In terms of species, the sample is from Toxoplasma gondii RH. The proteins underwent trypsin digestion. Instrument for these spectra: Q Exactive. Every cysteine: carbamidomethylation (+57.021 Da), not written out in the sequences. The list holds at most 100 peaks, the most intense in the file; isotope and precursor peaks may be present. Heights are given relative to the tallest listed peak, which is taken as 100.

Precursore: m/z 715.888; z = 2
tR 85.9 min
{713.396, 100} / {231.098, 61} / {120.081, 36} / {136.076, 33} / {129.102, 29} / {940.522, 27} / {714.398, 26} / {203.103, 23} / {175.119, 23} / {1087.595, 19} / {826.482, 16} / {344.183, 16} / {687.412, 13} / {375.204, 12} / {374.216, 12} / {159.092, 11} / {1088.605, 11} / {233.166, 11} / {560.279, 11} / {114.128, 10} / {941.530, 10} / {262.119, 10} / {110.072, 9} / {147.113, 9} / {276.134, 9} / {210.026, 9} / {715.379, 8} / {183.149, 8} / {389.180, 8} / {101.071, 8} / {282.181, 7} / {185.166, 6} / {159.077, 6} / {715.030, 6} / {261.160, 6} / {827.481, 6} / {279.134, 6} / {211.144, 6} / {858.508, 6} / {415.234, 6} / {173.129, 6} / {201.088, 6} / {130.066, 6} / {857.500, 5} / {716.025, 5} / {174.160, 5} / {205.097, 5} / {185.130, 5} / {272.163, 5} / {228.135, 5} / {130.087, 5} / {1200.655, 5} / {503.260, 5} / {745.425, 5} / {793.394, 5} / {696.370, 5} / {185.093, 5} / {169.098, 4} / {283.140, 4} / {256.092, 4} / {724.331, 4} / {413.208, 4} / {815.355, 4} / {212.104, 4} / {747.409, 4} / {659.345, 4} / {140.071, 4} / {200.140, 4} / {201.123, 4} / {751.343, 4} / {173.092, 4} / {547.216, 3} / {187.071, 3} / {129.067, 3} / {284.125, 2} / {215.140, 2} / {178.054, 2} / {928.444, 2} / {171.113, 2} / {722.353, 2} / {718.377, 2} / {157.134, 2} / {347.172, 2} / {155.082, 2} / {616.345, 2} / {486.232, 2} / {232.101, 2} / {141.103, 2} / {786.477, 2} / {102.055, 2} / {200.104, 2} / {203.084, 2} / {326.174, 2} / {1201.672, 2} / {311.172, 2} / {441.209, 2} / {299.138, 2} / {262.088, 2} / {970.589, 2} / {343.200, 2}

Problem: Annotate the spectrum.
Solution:
m/z 175.119: y1 +R
m/z 374.216: y3 +AQ
m/z 503.260: y4 +E
m/z 616.345: y5 +I
m/z 713.396: y6 +P
m/z 826.482: y7 +L
m/z 940.522: y8 +N
m/z 1087.595: y9 +F
m/z 231.098: b2 +TE
m/z 344.183: b3 +L
m/z 718.377: b6 +FNL
m/z 486.232: y4-NH3
m/z 696.370: y6-NH3
m/z 326.174: b3-H2O
m/z 203.103: a2
m/z 173.092: int(EA-CO)
m/z 183.149: int(LP-CO)
m/z 200.104: int(AQ)
m/z 200.140: int(NL-CO)
m/z 201.088: int(EA)
m/z 211.144: int(LP)
m/z 228.135: int(NL)
m/z 233.166: int(LF-CO)
m/z 261.160: int(LF)
m/z 262.119: int(FN)
m/z 375.204: int(LFN)
m/z 101.071: Q immonium
m/z 102.055: E immonium
m/z 120.081: F immonium
m/z 232.101: b2 M+1
m/z 714.398: y6 M+1
m/z 827.481: y7 M+1
m/z 941.530: y8 M+1
m/z 1088.605: y9 M+1

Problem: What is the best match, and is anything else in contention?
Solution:
  TELFNLPIEAQR (99%)

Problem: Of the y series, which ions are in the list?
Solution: y1, y3, y4, y5, y6, y7, y8 and y9.

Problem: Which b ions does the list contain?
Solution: b2, b3 and b6.